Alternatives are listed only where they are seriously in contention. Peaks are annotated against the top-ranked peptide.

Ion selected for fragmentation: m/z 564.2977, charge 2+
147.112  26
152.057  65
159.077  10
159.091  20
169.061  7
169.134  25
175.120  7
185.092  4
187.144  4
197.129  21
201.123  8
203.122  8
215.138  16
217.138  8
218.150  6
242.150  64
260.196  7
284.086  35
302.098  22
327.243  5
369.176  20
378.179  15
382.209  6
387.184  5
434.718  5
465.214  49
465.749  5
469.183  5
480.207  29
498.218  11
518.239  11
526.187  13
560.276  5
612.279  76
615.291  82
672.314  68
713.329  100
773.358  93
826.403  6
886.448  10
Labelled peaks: y1 (147.11), y5 (518.24), y6 (615.29), y7 (672.31), y8 (773.36), y8++ (387.18), y9 (886.45), b3 (242.15), y8-H2O++ (378.18), y9-H2O++ (434.72), int PPGC[Carbamidomethyl]G (469.18)
Peptide candidates:
  GALLTGPPGC[Carbamidomethyl]GK | confident
Modifications: carbamidomethylation on C10; Precursor mass error: +0.3 ppm; Intensity explained: 39%; Backbone bonds with an ion: 6 of 11; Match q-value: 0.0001; From protein: AAA+ ATPase domain-containing protein (ppgn-1, G5EDB6); Position in protein: 320-331; Protein's organism: Caenorhabditis elegans

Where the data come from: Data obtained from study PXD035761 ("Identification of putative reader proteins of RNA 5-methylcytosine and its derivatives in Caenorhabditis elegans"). The sample is from Caenorhabditis elegans. Conditions of this sample: material: whole worm lysate, RNA bait pulldown; time: gravid adult; medium: NGM plates with E. coli HB101. Peptides were produced with trypsin as the protease. Tandem mass spectra were obtained on Q Exactive. Note that fragments of known charge are reported as if singly charged.